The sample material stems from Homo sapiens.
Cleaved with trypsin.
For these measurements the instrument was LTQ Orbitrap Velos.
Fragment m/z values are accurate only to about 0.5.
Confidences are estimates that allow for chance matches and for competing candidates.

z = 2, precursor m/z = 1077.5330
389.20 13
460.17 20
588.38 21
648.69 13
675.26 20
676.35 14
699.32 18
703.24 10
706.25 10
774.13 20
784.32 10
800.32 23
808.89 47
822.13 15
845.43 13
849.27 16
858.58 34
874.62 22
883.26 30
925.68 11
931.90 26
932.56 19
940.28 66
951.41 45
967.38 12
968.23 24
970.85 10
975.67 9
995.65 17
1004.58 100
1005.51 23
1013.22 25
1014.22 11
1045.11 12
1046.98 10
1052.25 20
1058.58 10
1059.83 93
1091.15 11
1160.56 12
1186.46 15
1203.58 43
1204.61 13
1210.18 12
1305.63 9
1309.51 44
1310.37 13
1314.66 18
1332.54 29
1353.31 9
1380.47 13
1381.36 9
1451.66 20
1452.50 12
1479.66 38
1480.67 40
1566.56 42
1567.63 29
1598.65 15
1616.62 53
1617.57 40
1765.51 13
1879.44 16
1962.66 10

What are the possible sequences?
GYAFVHFETQEAADKAIEK (confidence 0.99)

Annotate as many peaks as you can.
1004.58: b18^2, 940.28: b17^2, 1616.62: y14, 808.89: y14^2, 951.41: b8, 1309.51: b11, 1203.58: y11, 1566.56: b14, 1480.67: y13 M+1, 1617.57: y14 M+1, 1479.66: y13, 858.58: y15^2, 1332.54: y12, 1567.63: b14 M+1, 931.90: y16^2, 588.38: y5, 1451.66: b13, 460.17: y4, 1052.25: b9, 675.26: b6, 774.13: y7, 1314.66: y12-18, 1598.65: y14-18, 822.13: b7, 1186.46: y11-17, 389.20: y3, 845.43: y8, 1765.51: b16, 1380.47: b12, 1310.37: b11 M+1, 1204.61: y11 M+1, 967.38: y17^2, 1452.50: b13 M+1, 703.24: y6, 1381.36: b12 M+1

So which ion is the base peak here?
m/z 1004.58 represents b18^2, namely the first 18 residues (GYAFVHFETQEAADKAIE), charge 2+.

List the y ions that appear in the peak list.
y3, y4, y5, y6, y7, y8, y11, y12, y13, y14, y15, y16 and y17.